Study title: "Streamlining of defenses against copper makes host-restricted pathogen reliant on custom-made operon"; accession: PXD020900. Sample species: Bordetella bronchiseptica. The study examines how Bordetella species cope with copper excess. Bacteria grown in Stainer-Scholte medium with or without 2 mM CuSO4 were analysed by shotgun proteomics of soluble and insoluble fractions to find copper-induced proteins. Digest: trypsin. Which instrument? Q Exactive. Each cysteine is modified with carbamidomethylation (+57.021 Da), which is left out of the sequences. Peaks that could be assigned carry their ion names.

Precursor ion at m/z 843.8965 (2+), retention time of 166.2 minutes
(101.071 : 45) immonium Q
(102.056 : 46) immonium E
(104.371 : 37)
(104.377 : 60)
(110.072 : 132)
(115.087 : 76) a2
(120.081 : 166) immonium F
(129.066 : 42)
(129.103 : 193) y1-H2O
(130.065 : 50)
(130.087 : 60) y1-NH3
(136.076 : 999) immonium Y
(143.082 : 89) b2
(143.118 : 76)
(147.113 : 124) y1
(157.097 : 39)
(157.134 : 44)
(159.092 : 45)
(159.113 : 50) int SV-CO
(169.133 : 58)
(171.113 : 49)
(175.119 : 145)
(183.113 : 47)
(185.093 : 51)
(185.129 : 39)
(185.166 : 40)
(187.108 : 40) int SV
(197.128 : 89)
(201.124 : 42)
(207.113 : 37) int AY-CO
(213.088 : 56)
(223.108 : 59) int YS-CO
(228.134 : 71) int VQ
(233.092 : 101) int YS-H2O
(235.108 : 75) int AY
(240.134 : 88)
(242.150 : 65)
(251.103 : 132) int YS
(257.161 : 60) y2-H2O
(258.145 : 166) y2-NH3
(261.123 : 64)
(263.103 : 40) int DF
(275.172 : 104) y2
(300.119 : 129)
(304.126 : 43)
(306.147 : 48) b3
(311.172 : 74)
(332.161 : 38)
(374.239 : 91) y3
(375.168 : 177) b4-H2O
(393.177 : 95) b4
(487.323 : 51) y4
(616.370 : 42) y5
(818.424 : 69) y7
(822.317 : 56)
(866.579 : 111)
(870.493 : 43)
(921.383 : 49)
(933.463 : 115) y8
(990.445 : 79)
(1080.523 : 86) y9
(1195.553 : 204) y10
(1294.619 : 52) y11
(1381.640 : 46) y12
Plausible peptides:
  AAYSVDFDSDELVQK [very strong]
Modifications: none; Elemental formula: C74H111N17O28; Bonds covered: 12 of 14; Observed mass: 1685.778 Da